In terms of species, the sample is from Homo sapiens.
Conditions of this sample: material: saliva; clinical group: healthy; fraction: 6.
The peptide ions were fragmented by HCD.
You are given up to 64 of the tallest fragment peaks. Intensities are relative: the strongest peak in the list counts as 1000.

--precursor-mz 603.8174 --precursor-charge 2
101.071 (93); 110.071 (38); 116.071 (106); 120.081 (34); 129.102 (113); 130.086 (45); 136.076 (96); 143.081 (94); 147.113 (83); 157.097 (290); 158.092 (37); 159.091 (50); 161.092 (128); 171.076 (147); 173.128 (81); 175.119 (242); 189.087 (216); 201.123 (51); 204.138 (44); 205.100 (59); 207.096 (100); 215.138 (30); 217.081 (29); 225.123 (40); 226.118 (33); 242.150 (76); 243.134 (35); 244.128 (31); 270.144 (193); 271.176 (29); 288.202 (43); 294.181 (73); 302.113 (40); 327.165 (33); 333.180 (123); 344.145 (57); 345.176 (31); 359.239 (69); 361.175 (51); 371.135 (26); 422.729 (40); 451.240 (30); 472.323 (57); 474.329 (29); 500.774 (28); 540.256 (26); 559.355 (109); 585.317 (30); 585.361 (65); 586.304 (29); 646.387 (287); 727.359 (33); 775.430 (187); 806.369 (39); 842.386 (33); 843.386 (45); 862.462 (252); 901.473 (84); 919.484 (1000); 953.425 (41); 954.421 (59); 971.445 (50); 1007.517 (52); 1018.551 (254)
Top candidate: STVGSESSLALR, probability 99%
Mods: none
Elemental formula: C49H87N15O20
Calculated monoisotopic mass: 1205.6252 Da
Mass error: -4.1 ppm
Explained intensity: 68%
Backbone bonds with an ion: 10 of 11
Protein's organism: Homo sapiens
Measured neutral mass: 1205.620 Da
Order not fixed by the main ion series: S1-T2
Fragment ions:
101.071 (93) [unassigned]; 110.071 (38) [unassigned]; 116.071 (106) [unassigned]; 120.081 (34) [unassigned]; 129.102 (113) [int(VG-CO)]; 130.086 (45) [unassigned]; 136.076 (96) [unassigned]; 143.081 (94) [unassigned]; 147.113 (83) [unassigned]; 157.097 (290) [int(VG)]; 158.092 (37) [y_1-NH3]; 159.091 (50) [unassigned]; 161.092 (128) [a_2]; 171.076 (147) [b_2-H2O]; 173.128 (81) [int(TV-CO)]; 175.119 (242) [y_1]; 189.087 (216) [b_2]; 201.123 (51) [int(TV)]; 204.138 (44) [unassigned]; 205.100 (59) [unassigned]; 207.096 (100) [unassigned]; 215.138 (30) [unassigned]; 217.081 (29) [int(SE)]; 225.123 (40) [unassigned]; 226.118 (33) [int(VGS-H2O)]; 242.150 (76) [unassigned]; 243.134 (35) [unassigned]; 244.128 (31) [int(VGS)]; 270.144 (193) [b_3-H2O]; 271.176 (29) [y_2-NH3]; 288.202 (43) [y_2]; 294.181 (73) [unassigned]; 302.113 (40) [unassigned]; 327.165 (33) [b_4-H2O]; 333.180 (123) [unassigned]; 344.145 (57) [unassigned]; 345.176 (31) [b_4]; 359.239 (69) [y_3]; 361.175 (51) [unassigned]; 371.135 (26) [unassigned]; 422.729 (40) [y_8-H2O 2+]; 451.240 (30) [y_9-H2O 2+]; 472.323 (57) [y_4]; 474.329 (29) [unassigned]; 500.774 (28) [y_10-H2O 2+]; 540.256 (26) [unassigned]; 559.355 (109) [y_5]; 585.317 (30) [unassigned]; 585.361 (65) [unassigned]; 586.304 (29) [unassigned]; 646.387 (287) [y_6]; 727.359 (33) [unassigned]; 775.430 (187) [y_7]; 806.369 (39) [unassigned]; 842.386 (33) [unassigned]; 843.386 (45) [unassigned]; 862.462 (252) [y_8]; 901.473 (84) [y_9-H2O]; 919.484 (1000) [y_9]; 953.425 (41) [unassigned]; 954.421 (59) [unassigned]; 971.445 (50) [unassigned]; 1007.517 (52) [unassigned]; 1018.551 (254) [y_10]